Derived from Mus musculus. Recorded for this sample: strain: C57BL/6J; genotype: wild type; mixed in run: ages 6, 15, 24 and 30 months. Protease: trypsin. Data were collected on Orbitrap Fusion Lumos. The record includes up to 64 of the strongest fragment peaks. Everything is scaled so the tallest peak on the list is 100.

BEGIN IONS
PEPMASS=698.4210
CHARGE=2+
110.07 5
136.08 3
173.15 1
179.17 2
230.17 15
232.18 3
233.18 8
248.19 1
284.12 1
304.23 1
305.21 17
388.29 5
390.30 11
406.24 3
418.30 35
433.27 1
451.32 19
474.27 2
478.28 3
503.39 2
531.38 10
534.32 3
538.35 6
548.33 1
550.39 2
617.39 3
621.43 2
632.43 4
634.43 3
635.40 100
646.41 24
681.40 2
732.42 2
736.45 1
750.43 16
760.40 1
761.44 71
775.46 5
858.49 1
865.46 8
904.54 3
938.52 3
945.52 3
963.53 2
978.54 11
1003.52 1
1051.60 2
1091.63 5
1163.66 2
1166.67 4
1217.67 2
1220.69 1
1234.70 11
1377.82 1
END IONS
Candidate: (tmtpro)-LLDDPSK(tmtpro) (near certain)
Chemical formula: C50[13C]14H108N10[15N]4O19 | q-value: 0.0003 | Neutral mass: 1394.827 Da | Order taken from the database: none
Fragment matches: [(451.32, "y1 +K(tmtpro)"), (538.35, "y2 +S"), (635.40, "y3 +P"), (750.43, "y4 +D"), (865.46, "y5 +D"), (978.54, "y6 +L"), (418.30, "b1 +(tmtpro)-L"), (531.38, "b2 +L"), (646.41, "b3 +D"), (761.44, "b4 +D"), (858.49, "b5 +P"), (945.52, "b6 +S"), (617.39, "y3-H2O"), (732.42, "y4-H2O"), (390.30, "a1"), (503.39, "a2"), (305.21, "tag ion")]